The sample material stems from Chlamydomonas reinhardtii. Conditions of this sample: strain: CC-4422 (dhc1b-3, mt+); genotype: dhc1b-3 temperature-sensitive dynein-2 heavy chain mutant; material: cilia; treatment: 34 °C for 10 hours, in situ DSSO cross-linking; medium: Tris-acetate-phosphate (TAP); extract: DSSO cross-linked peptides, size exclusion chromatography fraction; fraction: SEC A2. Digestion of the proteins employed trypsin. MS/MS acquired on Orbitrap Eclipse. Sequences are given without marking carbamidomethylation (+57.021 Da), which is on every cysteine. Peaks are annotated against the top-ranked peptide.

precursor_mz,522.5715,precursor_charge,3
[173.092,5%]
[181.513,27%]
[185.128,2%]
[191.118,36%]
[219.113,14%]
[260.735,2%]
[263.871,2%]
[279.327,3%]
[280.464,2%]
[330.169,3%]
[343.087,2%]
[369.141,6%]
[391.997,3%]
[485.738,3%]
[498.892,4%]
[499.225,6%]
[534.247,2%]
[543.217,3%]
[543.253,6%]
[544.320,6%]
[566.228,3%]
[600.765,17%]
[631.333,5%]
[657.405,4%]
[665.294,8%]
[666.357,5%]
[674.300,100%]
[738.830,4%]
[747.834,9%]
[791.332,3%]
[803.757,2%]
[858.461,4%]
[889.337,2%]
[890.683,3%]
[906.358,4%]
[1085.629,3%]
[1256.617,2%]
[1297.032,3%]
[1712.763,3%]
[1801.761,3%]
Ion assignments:
y(9)++: 485.738
y(10)++ +D: 543.253
y(11)++ +D: 600.765
y(12)++ +F: 674.300
y(13)++ +F: 747.834
y(13)+++: 498.892
b(2) +AF: 219.113
y(10)-H2O++: 534.247
y(12)-H2O++: 665.294
y(13)-H2O++: 738.830
a(2): 191.118
y(13)+++ isotope: 499.225
Best hit: AFFDDAARDDHSAK
Certainty: strong
Chemical formula: C67H96N20O24 | Precursor error: +1.3 ppm | Cleavages seen: 5 of 13 | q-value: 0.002 | Source protein: Uncharacterized protein (CHLRE_02g142126v5, A8JDK1) | Location: 156-169 | Taxon: Chlamydomonas reinhardtii | Order not shown by the fragments: A6-K14